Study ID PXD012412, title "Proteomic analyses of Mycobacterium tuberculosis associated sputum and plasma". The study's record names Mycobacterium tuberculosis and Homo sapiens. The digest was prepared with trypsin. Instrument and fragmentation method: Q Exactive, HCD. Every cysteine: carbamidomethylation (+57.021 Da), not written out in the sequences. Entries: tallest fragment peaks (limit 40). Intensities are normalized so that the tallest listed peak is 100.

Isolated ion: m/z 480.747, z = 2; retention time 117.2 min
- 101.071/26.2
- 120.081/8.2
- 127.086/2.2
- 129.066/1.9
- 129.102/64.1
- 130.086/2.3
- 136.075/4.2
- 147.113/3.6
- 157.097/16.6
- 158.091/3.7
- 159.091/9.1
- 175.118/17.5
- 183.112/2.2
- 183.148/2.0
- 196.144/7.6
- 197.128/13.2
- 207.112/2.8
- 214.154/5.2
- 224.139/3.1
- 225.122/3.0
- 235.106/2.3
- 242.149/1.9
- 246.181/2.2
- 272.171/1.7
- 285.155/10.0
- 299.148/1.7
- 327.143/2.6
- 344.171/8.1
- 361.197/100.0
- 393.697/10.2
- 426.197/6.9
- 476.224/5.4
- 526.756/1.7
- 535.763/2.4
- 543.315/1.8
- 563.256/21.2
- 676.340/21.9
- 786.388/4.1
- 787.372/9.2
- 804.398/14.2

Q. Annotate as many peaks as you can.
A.
mz,ion
175.118,y1 +R
361.197,y2 +W
476.224,y3 +D
563.256,y4 +S
676.340,y5 +L
804.398,y6 +Q
157.097,b2 +GV
285.155,b3 +Q
158.091,y1-NH3
344.171,y2-NH3
787.372,y6-NH3
393.697,y6-H2O++
129.102,a2
214.154,internal QL-CO
242.149,internal QL
101.071,imm Q
159.091,imm W

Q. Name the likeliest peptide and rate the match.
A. GVQLSDWR
Estimated confidence: almost certain, 99%

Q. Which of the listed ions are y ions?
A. y1, y2, y3, y4, y5 and y6.